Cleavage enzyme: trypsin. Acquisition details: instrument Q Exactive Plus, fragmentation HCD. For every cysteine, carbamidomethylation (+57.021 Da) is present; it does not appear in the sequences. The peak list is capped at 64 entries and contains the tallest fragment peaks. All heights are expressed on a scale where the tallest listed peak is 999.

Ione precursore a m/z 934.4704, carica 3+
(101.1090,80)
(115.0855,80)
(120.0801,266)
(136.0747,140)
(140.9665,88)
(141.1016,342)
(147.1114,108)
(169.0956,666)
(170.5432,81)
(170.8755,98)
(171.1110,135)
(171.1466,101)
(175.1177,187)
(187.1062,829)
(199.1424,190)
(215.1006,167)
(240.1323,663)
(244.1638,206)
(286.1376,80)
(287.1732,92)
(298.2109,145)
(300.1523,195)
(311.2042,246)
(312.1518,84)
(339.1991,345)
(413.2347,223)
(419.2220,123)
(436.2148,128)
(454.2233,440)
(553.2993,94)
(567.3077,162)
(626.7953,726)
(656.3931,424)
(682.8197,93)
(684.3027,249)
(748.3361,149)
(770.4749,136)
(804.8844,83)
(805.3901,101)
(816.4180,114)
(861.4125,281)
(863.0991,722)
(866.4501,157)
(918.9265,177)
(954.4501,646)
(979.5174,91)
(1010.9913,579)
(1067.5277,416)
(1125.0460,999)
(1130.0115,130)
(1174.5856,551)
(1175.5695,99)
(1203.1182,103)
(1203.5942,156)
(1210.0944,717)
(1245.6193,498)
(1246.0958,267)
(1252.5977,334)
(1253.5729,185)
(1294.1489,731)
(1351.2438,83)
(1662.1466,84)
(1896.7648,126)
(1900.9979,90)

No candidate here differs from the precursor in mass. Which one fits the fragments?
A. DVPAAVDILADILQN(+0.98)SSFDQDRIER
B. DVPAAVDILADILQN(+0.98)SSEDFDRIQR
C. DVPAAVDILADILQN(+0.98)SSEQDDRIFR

Best fit: A

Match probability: 0.95
Peak identities:
120.0801  F immonium
141.1016  internal PA-CO
169.0956  internal PA
171.1110  internal AV
175.1177  y1+
187.1062  a2+
215.1006  b2+
240.1323  internal PAA
286.1376  internal AVD
287.1732  y4++
298.2109  internal ILA
300.1523  internal LAD
312.1518  b3+
339.1991  internal VPAA
413.2347  internal DILA
436.2148  b5-H2O+
454.2233  b5+
553.2993  b6+
567.3077  internal PAAVDI
626.7953  y10++
684.3027  y11++
748.3361  y12++
804.8844  y13++
805.3901  y13++ isotope
816.4180  y6+
861.4125  y14++
863.0991  y23+++
918.9265  y15++
954.4501  y16++
1010.9913  y17++
1067.5277  y18++
1125.0460  y19++
1174.5856  y20++
1210.0944  y21++
1245.6193  y22++
1252.5977  y10+
1294.1489  y23++